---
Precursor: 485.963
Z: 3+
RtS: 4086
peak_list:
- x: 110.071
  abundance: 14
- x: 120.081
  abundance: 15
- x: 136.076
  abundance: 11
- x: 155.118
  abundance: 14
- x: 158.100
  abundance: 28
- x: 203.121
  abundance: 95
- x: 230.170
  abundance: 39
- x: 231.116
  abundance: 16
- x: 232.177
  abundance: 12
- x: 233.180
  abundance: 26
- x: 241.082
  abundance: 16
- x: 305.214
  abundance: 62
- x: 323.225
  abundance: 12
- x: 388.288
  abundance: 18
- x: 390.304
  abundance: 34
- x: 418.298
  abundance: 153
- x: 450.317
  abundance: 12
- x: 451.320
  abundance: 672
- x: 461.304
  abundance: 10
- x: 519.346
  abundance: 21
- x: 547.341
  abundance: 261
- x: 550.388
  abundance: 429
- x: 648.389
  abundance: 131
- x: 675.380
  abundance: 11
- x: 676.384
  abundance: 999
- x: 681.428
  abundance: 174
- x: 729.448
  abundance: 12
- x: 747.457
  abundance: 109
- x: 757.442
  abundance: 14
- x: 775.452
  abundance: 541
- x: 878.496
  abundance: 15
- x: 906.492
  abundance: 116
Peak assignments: 451.320 (y1), 550.388 (y2), 681.428 (y3), 418.298 (b1), 547.341 (b2), 676.384 (b3), 775.452 (b4), 906.492 (b5), 757.442 (b4-H2O), 390.304 (a1), 519.346 (a2), 648.389 (a3), 747.457 (a4), 878.496 (a5), 203.121 (int. VM-CO), 231.116 (int. VM), 305.214 (cleaved tag)
Candidate: (+304.21)-LEEVMVK(+304.21) [0.99]
Matched intensity: 94%
Bonds covered: 6 of 6
Source protein: Cortactin-binding protein 2 (Cttnbp2, Q2IBD4)
Location: 191-197
Taxon: Rattus norvegicus

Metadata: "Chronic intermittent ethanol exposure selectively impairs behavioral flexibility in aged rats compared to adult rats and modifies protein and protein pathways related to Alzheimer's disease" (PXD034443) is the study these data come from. The material is from Rattus norvegicus. Recorded for this sample: material: hippocampus; time: aged (70 weeks old at start); tmt mix: ethanol gavage and water gavage rats; fraction: 4. Enzymatic digestion was performed using trypsin. Acquisition instrument: Q Exactive HF.